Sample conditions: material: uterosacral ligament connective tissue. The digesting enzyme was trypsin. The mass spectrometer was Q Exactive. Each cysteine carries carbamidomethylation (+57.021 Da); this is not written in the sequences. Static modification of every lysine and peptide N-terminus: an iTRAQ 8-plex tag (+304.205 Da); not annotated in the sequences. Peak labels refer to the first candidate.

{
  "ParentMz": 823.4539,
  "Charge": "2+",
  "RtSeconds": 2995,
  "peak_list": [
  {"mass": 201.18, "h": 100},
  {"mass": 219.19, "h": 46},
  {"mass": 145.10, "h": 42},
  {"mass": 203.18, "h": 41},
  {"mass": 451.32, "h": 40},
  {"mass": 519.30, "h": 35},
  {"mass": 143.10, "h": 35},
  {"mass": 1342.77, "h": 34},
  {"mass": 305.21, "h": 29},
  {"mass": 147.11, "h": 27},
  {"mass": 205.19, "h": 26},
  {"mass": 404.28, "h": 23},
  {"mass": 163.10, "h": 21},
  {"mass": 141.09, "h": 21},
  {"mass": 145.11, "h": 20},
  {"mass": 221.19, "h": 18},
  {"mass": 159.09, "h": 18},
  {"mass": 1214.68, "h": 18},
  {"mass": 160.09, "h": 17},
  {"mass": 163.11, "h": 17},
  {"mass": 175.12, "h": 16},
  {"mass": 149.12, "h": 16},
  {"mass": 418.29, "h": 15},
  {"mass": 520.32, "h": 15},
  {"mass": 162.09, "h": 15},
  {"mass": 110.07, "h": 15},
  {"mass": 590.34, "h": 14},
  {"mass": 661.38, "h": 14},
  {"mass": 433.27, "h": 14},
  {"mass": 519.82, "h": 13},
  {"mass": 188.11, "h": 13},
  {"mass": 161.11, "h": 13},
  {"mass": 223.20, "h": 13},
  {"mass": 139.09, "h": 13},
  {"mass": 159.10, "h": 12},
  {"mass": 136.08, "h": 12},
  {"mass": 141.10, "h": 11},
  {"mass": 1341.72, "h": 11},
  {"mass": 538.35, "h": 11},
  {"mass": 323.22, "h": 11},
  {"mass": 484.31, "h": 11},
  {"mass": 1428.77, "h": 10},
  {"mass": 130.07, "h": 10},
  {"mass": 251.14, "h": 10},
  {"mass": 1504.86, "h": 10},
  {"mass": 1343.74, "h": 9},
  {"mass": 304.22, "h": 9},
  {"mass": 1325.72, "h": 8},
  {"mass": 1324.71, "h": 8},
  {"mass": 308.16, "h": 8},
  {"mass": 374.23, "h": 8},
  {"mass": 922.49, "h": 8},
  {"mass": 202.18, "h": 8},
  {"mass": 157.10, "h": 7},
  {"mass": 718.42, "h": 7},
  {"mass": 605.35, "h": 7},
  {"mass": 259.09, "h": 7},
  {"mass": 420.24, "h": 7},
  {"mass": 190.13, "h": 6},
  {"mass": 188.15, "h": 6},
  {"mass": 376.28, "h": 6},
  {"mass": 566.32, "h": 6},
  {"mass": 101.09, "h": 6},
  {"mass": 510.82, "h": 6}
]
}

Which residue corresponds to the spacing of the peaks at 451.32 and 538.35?
Gap: 87.03 | Match: serine (S) | Residue mass: 87.03

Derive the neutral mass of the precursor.
With 1.00728 as the proton mass, (m/z − 1.00728) × 2 = 1644.893 Da.

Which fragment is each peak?
159.09 imm(W) | 305.21 whole tag | 376.28 a_1 | 404.28 b_1 | 451.32 y_1 | 519.30 b_2 | 538.35 y_2 | 590.34 b_3 | 661.38 b_4 | 922.49 b_6

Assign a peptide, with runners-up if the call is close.
VDAAFNWSK
Confidence in the match: 0.99